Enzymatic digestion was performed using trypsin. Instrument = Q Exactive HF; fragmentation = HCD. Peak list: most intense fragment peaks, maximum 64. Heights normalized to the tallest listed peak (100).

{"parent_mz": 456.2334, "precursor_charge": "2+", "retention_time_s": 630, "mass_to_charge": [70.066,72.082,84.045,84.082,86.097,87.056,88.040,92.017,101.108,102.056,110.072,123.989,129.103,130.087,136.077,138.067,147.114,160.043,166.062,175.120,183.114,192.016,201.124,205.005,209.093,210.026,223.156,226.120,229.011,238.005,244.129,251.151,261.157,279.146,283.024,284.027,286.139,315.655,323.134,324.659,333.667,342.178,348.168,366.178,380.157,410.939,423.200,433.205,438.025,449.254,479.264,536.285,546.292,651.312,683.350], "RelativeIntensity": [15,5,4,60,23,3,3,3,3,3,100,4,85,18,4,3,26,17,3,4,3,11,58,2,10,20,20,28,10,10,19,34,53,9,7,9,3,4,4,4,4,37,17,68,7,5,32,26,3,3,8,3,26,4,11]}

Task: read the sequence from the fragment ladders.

Precursor m/z 456.2334, charge 2+, neutral mass 910.452 Da.

y-ion series, C-terminus onward, starting at 19.018 (water plus a proton):
y1 147.114: +128.096 = K
y2 261.157: +114.043 = N
y4 433.205: +172.048 = a gap (could be D + G, in either order)
y5 546.292: +113.087 = L/I
y6 683.350: +137.058 = H
From the final y ion to the full peptide (MH+): 228.11 = a gap (could be D + L/I, or E + V, or M + P, in either order)

In the b series, reading runs from the N-terminus and begins at a proton (1.007):
b ion 366.178: +365.171 = a gap of unknown composition
b ion 479.264: +113.086 = L/I
b ion 536.285: +57.021 = G
b ion 651.312: +115.027 = D
The gap from the last b ion to the whole peptide (MH+, less water) is 242.14, which corresponds to a gap (could be E + L/I, or K + N, in either order)

Partial sequence: <228.11>HLGDNK. Read L as L or I.

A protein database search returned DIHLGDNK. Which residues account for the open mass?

Gap 228.11 -> DI (228.111)
The peptide's calculated mass is 910.451 Da.

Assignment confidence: secure
Identified fragments: 84.082 immonium K-17, 86.097 immonium L/I, 87.056 immonium N, 88.040 a1, 101.108 immonium K, 110.072 immonium H, 129.103 y1-18, 130.087 y1-17, 147.114 y1, 201.124 a2, 223.156 internal IH-28, 244.129 y2-17, 251.151 internal IH, 261.157 y2, 286.139 internal LGD, 333.667 y6-17^2, 342.178 y6^2, 348.168 b3-18, 366.178 b3, 423.200 internal HLGD, 433.205 y4, 479.264 b4, 536.285 b5, 546.292 y5, 651.312 b6, 683.350 y6